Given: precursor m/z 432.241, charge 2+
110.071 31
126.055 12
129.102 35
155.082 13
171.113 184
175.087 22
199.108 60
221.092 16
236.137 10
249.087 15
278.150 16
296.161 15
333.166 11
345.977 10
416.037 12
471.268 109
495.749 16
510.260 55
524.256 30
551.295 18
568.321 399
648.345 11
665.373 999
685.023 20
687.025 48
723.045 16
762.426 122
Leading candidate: TPPPPGRAA
Probability correct: 0.99
Mods: none
Explained intensity: 85%
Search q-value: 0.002
Source protein: Semaphorin-7A (SEMA7A, O75326)
Protein positions: 2-10
Taxon: Homo sapiens
Explained peaks: 471.268 y5, 236.137 y5^2, 568.321 y6, 665.373 y7, 762.426 y8, 199.108 b2, 296.161 b3, 551.295 y6-17, 648.345 y7-17, 278.150 b3-18, 171.113 a2, 155.082 internal PG

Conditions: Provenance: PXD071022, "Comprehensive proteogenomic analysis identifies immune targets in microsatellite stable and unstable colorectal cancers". The sample under study is from Homo sapiens. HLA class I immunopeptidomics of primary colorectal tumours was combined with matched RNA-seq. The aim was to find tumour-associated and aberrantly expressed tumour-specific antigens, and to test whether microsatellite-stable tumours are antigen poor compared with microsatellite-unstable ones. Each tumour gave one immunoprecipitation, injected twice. Sample details: material: primary tumor tissue (colon); clinical group: colorectal adenocarcinoma; extract: HLA class I peptides (W6/32 immunoprecipitation). Protease treatment was omitted before the peptides were measured. Instrument of acquisition: Orbitrap Ascend.